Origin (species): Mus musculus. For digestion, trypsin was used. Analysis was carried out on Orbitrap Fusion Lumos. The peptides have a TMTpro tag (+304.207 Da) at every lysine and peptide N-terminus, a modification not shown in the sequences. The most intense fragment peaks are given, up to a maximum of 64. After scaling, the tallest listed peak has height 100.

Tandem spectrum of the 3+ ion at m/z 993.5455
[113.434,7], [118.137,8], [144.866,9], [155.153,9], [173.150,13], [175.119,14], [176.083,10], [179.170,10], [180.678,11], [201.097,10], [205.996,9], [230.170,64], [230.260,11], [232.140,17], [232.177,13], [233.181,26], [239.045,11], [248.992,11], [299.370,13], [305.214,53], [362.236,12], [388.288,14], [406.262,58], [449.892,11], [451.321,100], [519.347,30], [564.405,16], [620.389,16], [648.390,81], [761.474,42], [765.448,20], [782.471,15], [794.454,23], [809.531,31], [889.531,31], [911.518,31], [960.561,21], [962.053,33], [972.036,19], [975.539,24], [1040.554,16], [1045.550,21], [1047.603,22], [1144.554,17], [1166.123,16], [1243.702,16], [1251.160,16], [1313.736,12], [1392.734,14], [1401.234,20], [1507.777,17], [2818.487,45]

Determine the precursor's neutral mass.
The expression (m/z − 1.00728) × 3 evaluates to 2977.615 Da.

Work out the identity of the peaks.
  305.214 tag ion
  406.262 b1
  451.321 y1
  519.347 b2
  564.405 y2
  620.389 a3
  648.390 b3
  761.474 b4
  765.448 y3-NH3
  782.471 y3
  794.454 y7++
  889.531 b5
  911.518 y4
  960.561 b6
  1040.554 y5
  1045.550 y12++
  1047.603 b7
  1166.123 y14++

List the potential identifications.
1) TLELQASSEQDKEEW[+31.9898]IK (probable, 90%)

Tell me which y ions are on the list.
y1, y2, y3, y4, y5, y7, y12 and y14.